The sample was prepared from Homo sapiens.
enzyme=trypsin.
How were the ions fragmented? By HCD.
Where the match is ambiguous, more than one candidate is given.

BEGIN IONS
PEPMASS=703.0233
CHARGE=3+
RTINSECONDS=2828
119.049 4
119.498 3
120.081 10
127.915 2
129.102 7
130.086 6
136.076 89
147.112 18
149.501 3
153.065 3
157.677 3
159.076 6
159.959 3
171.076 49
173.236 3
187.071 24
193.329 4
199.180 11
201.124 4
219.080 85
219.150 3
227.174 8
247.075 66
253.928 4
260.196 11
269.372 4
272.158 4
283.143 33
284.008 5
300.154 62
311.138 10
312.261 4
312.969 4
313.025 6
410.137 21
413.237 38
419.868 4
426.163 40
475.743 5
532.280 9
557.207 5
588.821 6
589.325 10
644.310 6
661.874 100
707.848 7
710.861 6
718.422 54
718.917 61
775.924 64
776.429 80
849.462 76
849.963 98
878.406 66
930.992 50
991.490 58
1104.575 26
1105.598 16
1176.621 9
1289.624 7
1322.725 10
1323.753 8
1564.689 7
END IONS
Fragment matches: 120.08 is immonium F | 129.10 is y1-H2O | 130.09 is y1-NH3 | 136.08 is immonium Y | 147.11 is y1 | 199.18 is II-CO internal | 201.12 is SI internal | 219.08 is a2 | 227.17 is II internal | 247.08 is b2 | 260.20 is y2 | 283.14 is YF-CO internal | 311.14 is YF internal | 410.14 is b3 | 426.16 is YFD internal | 557.21 is b4 | 661.87 is y11^2+ | 718.42 is y12^2+ | 718.92 is y12^2+ isotope | 775.92 is y13^2+ | 776.43 is y13^2+ isotope | 849.46 is y14^2+ | 849.96 is y14^2+ isotope | 930.99 is y15^2+ | 1322.73 is y11
Suggested sequence: DMYFDIPLEHRETSIIK
Conf.: 0.90
Modifications: none; Elemental formula: C95H147N23O29S; Calculated mass: 2106.0456 Da; Mass error: +1.2 ppm; Intensity explained: 67%; Protein match: Factor associated with metabolism and energy (CCDC198, Q9NVL8); Location: 78-94; Taxon: Homo sapiens; Neutral mass: 2106.048 Da; Residues whose order the peaks leave open: D1-M2, P7-I15